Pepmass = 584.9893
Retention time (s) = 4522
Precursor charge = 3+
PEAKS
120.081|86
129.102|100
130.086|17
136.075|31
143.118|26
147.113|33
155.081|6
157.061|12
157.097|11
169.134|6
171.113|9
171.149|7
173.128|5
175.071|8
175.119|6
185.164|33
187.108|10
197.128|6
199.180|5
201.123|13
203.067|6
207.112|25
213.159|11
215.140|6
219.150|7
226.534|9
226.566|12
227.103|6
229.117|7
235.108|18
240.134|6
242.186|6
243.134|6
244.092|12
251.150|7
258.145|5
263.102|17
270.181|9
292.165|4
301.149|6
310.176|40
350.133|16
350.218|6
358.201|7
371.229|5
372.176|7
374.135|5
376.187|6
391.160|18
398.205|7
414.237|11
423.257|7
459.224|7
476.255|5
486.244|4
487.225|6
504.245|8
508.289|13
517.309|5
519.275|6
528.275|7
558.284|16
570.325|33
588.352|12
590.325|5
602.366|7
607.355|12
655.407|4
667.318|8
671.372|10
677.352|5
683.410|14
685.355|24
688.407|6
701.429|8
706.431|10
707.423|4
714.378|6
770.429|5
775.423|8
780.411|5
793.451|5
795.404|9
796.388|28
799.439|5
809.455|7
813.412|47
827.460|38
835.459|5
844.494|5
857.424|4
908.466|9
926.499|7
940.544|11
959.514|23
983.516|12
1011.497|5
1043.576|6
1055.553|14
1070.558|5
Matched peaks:
- 147.113: y1
- 310.176: y2
- 423.257: y3
- 685.355: y5
- 813.412: y6
- 926.499: y7
- 983.516: y8
- 1070.558: y9
- 157.097: b2
- 270.181: b3
- 570.325: b6
- 683.410: b7
- 770.429: b8
- 827.460: b9
- 414.237: b9++
- 940.544: b10
- 130.086: y1-NH3
- 292.165: y2-H2O
- 795.404: y6-H2O
- 796.388: y6-NH3
- 398.205: y6-H2O++
- 219.150: b5-H2O++
- 809.455: b9-H2O
- 129.102: a2
- 242.186: a3
- 143.118: int. GI-CO
- 171.113: int. GI
- 173.128: int. IS-CO
- 185.164: int. VI-CO
- 201.123: int. IS
- 213.159: int. VI
- 229.117: int. DI
- 235.108: int. DF-CO
- 240.134: int. ISG-H2O
- 244.092: int. QD
- 258.145: int. ISG
- 263.102: int. DF
- 301.149: int. KGD
- 371.229: int. ISGI
- 376.187: int. DFI
- 391.160: int. QDF
- 504.245: int. IQDF
- 120.081: imm. F
- 136.075: imm. Y
Proposed sequence: GVIKGDISGIQDFIYK, probability 0.99
Modified residues: none
Calculated monoisotopic mass: 1751.9458 Da
Bonds covered: 11 of 15
Species: Fervidobacterium pennivorans
Measured neutral mass: 1751.946 Da
Termini: one end was not made by the enzyme

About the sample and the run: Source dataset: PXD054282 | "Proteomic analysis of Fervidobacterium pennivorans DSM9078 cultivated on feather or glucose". The analysed material came from Fervidobacterium pennivorans DSM 9078. The sample: strain: DSM 9078; genome: CP003260. Proteolysis was carried out with trypsin. Instrument | Orbitrap Exploris 480.